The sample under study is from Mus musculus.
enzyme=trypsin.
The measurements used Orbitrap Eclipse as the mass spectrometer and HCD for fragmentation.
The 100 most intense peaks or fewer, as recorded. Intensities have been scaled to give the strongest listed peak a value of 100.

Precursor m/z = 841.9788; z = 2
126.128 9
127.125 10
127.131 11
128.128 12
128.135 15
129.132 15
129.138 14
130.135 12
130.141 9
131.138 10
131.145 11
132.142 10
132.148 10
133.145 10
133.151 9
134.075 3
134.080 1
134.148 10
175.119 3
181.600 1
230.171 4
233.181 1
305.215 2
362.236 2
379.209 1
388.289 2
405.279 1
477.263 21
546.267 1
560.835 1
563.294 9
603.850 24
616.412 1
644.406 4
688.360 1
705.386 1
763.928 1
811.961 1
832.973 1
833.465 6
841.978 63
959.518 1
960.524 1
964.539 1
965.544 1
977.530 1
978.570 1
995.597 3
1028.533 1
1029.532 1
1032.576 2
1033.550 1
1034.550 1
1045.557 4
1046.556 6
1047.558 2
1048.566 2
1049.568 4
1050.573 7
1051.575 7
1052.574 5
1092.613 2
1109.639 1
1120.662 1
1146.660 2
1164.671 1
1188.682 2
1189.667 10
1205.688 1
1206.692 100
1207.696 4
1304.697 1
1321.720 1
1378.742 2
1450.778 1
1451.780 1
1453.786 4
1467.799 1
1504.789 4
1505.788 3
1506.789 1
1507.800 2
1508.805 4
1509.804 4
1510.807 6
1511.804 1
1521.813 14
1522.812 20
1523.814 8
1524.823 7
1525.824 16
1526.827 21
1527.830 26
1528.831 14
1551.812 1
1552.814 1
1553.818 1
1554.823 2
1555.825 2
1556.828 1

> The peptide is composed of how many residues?
Its length is 10 residues.

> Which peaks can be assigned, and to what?
175.119 y1 +R | 379.209 y3 +GF | 563.294 y5 +PS | 995.597 y6 +K(+304.21) | 1109.639 y7 +N | 1206.692 y8 +P | 603.850 y8++ | 1321.720 y9 +D | 362.236 b1 +(+304.21)-G | 477.263 b2 +D | 688.360 b4 +PN | 1120.662 b5 +K(+304.21) | 560.835 b5++ | 546.267 y5-NH3 | 978.570 y6-NH3 | 1092.613 y7-NH3 | 1188.682 y8-H2O | 1189.667 y8-NH3 | 1304.697 y9-NH3 | 832.973 precursor-H2O++ | 833.465 precursor-NH3++ | 841.978 precursor++ | 644.406 int PNK(+304.21) | 305.215 cleaved tag | 126.128 reporter | 127.125 reporter | 127.131 reporter | 128.128 reporter | 128.135 reporter | 129.132 reporter | 129.138 reporter | 130.135 reporter | 130.141 reporter | 131.138 reporter | 131.145 reporter | 132.142 reporter | 132.148 reporter | 133.145 reporter | 133.151 reporter | 134.148 reporter | 1207.696 y8 13C

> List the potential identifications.
1. (+304.21)-GDPNK(+304.21)PSGFR | 0.99

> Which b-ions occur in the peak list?
b1, b2, b4 and b5.

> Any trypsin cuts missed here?
The peptide contains none.

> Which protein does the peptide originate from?
PDZ and LIM domain protein 1 (Pdlim1, O70400), residues 227 to 236.